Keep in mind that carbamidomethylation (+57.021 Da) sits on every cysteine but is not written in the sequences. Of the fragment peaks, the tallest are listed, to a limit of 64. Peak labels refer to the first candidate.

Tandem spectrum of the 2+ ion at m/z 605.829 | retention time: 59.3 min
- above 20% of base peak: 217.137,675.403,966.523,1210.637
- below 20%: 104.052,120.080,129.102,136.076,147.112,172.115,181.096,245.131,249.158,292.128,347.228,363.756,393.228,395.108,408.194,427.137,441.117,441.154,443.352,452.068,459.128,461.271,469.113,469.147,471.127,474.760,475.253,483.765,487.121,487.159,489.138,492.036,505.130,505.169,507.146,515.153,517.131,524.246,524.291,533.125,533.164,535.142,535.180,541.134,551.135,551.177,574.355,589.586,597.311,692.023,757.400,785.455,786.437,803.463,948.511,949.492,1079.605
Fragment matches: 104.052 immonium M, 129.102 y1-H2O, 136.076 immonium Y, 147.112 y1, 217.137 a2, 245.131 b2, 292.128 int(YQ), 347.228 y3, 393.228 y7-H2O 2+, 408.194 b3, 461.271 y4, 474.760 y8-H2O 2+, 475.253 y8-NH3 2+, 483.765 y8 2+, 574.355 y5, 597.311 precursor-NH3 2+, 675.403 y6, 785.455 y7-H2O, 786.437 y7-NH3, 803.463 y7, 948.511 y8-H2O, 949.492 y8-NH3, 966.523 y8, 1079.605 y9
Putative IDs:
1. MLYQTINSLK	0.99
Modified residues: none
Elemental formula: C54H91N13O16S
Matched intensity: 52%
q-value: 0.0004
Taxon: Homo sapiens
Precursor neutral mass: 1209.643 Da
Order taken from the database: S8-L9

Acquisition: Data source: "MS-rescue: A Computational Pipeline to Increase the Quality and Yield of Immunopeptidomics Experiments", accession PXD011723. The sample under study is from Homo sapiens. Data were acquired on peptides that had not been treated with a protease. The data come from Orbitrap Fusion Lumos.